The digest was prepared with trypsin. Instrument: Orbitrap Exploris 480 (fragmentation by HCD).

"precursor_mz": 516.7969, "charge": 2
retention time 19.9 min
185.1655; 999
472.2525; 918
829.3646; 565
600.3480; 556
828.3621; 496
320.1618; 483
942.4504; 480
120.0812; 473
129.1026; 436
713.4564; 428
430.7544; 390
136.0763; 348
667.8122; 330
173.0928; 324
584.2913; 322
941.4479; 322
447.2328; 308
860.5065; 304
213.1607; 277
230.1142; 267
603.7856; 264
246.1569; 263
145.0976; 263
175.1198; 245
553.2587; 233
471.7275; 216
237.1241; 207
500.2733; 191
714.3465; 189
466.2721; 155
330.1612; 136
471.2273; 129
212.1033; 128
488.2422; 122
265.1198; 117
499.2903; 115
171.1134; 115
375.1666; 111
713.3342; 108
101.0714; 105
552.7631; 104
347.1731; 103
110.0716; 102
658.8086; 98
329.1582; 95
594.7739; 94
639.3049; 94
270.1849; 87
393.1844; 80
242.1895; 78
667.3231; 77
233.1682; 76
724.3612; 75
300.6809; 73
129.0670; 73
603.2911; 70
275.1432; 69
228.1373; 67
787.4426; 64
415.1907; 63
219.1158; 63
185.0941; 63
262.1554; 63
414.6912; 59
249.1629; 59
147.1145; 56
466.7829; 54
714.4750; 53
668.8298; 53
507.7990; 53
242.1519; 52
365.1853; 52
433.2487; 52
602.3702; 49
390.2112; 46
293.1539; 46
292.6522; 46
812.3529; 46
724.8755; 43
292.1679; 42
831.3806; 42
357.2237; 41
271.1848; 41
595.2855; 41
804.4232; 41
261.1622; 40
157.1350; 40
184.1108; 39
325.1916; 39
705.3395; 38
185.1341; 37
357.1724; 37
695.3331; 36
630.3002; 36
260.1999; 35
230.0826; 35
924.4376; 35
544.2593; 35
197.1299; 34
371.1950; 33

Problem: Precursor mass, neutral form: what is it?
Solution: Using (m/z − 1.00728) × 2, the mass is 1031.579 Da.

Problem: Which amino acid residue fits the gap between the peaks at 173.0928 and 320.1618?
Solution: The separation is 147.0690, consistent with phenylalanine (F) at residue mass 147.0684.

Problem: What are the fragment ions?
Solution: {"175.1198": "y1+ +R", "246.1569": "y2+ +A", "472.2525": "y4+ +PE", "600.3480": "y5+ +K", "300.6809": "y5++", "357.2237": "y6++ +L", "860.5065": "y7+ +F", "430.7544": "y7++", "466.2721": "y8++ +A", "173.0928": "b2+ +TA", "320.1618": "b3+ +F", "433.2487": "b4+ +L", "787.4426": "b7+ +KPE", "145.0976": "a2+", "292.1679": "a3+", "507.7990": "precursor-H2O++", "120.0812": "imm F"}

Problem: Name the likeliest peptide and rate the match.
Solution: TAFLKPEAR (firm, 99%)

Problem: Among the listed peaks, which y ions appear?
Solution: y1, y2, y4, y5, y6, y7 and y8.

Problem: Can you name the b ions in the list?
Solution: b2, b3, b4 and b7.

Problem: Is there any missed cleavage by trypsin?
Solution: No missed sites.

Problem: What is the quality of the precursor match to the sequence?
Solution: m/z calculated: 516.7955. Resulting error: +2.8 ppm.